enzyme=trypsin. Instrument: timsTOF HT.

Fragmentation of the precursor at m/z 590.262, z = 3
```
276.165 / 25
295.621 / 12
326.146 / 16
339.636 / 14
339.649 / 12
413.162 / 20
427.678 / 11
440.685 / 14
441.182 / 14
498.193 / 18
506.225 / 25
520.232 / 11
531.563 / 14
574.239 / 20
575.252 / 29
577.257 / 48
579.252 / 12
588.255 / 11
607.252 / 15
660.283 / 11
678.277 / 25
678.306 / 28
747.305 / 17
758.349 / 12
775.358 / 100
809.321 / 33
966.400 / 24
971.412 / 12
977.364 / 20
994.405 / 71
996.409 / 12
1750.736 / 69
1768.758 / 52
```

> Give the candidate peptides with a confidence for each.
1. SGHMGHAMANPTAN(+0.98)DTR (0.85)

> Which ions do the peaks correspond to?
276.165 y2+, 506.225 y4+, 577.257 y5+, 678.306 y6+, 775.358 y7+, 413.162 b4+, 607.252 b6+, 678.277 b7+, 339.636 b7++, 809.321 b8+, 440.685 b9++, 994.405 b10+, 747.305 b15++, 660.283 y6-H2O+, 977.364 b10-NH3+, 579.252 a6+, 1768.758 precursor+, 441.182 b9++ iso1

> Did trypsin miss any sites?
It has none.

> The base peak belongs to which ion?
The ion y7+ accounts for m/z 775.358: the last 7 residues (PTANDTR), charge 1+.

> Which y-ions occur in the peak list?
y2, y4, y5, y6 and y7.